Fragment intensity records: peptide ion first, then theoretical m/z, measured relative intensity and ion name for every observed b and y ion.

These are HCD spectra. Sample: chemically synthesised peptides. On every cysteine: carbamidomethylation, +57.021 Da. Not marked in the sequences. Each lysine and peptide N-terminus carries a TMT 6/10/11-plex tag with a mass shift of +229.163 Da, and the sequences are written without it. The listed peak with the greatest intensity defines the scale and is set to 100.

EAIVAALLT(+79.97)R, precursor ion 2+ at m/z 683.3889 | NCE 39
175.119, 55 <y1+> / 359.213, 64 <b1+> / 430.250, 58 <b2+> /
543.334, 72 <b3+> / 642.402, 68 <b4+> / 713.440, 75 <b5+> /
784.477, 100 <b6+> / 897.561, 36 <b7+> / 1010.645, 5 <b8+>

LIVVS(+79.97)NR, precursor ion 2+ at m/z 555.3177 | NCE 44
175.119, 100 <y1+> / 289.162, 13 <y2+> / 343.254, 97 <b1+> /
456.338, 89 <b2+> / 555.407, 48 <b3+> / 654.475, 6 <b4+>

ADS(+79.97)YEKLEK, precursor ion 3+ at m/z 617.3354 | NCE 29
301.207, 10 <b1+> / 376.276, 44 <y1+> / 416.234, 59 <b2+> /
488.334, 52 <y4++> / 505.318, 18 <y2+> / 552.855, 20 <y5++> /
618.402, 25 <y3+> / 634.387, 100 <y6++> / 673.344, 10 <b7++> /
717.886, 30 <y7++> / 737.865, 11 <b8++> / 875.339, 6 <b5+>

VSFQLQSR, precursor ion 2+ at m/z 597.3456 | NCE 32
175.119, 64 <y1+> / 262.151, 10 <y2+> / 329.239, 48 <b1+> /
390.210, 6 <y3+> / 416.271, 20 <b2+> / 503.294, 9 <y4+> /
563.339, 28 <b3+> / 631.352, 9 <y5+> / 691.398, 81 <b4+> /
778.421, 20 <y6+> / 804.482, 49 <b5+> / 865.453, 100 <y7+> /
932.540, 35 <b6+> / 1019.572, 19 <b7+>